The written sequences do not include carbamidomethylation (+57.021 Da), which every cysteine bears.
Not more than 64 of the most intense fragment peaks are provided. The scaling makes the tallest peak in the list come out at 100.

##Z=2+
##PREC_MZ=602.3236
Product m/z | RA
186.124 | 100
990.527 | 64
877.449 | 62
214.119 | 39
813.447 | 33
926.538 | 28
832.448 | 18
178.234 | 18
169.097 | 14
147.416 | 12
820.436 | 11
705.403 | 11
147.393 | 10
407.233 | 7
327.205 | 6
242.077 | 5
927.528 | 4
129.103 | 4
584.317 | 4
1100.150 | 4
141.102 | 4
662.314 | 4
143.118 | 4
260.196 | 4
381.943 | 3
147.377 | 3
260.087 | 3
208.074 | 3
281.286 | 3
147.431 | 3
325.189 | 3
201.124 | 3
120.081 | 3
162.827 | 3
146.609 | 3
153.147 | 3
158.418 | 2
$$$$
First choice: NVLGDAQVM[+15.9949]LK - 99%
PTMs: oxidation on M9
Theoretical neutral mass: 1202.6329 Da
Mass error: -0.2 ppm
Share of listed intensity explained: 73%
Bond coverage: 6 of 10
Protein: phosphoglucomutase (alpha-D-glucose-1,6-bisphosphate-dependent) (LOC113503659, A0A7E5WL71)
Location: 524-534
Species: Trichoplusia ni
Observed mass: 1202.633 Da
Fragment annotation:
  186.124 a2+
  990.527 y9+
  877.449 y8+
  214.119 b2+
  813.447 y8-CH4SO+
  926.538 y9-CH4SO+
  820.436 y7+
  705.403 y6+
  407.233 y3+
  327.205 b3+
  129.103 y1-H2O+
  260.196 y2+

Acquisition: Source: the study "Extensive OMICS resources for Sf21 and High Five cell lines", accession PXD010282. Species listed for the study: Spodoptera frugiperda and Trichoplusia ni. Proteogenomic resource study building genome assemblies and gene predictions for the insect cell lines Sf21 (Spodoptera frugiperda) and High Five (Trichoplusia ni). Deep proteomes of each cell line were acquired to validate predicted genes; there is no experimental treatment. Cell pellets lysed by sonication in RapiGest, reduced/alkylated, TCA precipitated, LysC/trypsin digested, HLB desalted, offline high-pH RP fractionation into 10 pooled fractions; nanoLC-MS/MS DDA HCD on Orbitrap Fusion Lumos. Conditions of this sample: strain: High Five; material: cells; extract: tryptic peptides, high pH reversed-phase prefractionated; method: MaxQuant Andromeda peak list, HCD FTMS. The digest was prepared with trypsin. Fragment m/z values are singly charged equivalents where a charge could be assigned, and as recorded otherwise.